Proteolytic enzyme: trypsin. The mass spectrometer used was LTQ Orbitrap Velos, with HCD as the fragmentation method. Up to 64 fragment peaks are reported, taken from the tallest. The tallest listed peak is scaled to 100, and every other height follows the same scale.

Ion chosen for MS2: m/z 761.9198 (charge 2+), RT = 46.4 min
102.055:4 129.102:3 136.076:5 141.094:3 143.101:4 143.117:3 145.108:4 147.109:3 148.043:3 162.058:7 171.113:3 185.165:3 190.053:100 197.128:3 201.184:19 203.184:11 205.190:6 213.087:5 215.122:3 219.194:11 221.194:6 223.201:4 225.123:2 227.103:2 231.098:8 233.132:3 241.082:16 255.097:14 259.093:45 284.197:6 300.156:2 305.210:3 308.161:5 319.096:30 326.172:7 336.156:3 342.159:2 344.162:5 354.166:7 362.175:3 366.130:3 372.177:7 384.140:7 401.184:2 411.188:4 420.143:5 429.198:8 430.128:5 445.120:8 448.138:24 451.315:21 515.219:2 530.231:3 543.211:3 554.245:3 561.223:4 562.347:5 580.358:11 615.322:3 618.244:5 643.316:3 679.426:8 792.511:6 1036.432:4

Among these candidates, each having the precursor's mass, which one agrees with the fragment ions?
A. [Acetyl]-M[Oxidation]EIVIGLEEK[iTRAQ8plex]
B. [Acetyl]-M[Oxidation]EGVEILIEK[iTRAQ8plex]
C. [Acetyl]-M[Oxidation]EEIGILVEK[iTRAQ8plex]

Result: C, [Acetyl]-M[Oxidation]EEIGILVEK[iTRAQ8plex]. Totals of matched b and y ions: 4 for A, 4 for B and 9 for C.

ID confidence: confident, 99%
Fragment ions: 102.055 [immonium E], 143.117 [internal-IG-CO], 162.058 [a1], 171.113 [internal-IG], 190.053 [b1], 231.098 [internal-EE-CO], 241.082 [internal-EE-H2O], 255.097 [b2-CH4SO], 259.093 [internal-EE], 284.197 [internal-IGI], 300.156 [internal-EIG], 305.210 [cleaved tag], 319.096 [b2], 354.166 [internal-EEI-H2O], 372.177 [internal-EEI], 384.140 [b3-CH4SO], 420.143 [a3], 429.198 [internal-EEIG], 430.128 [b3-H2O], 448.138 [b3], 451.315 [y1], 543.211 [b4-H2O], 554.245 [b5-CH4SO], 561.223 [b4], 562.347 [y2-H2O], 580.358 [y2], 618.244 [b5], 679.426 [y3], 792.511 [y4]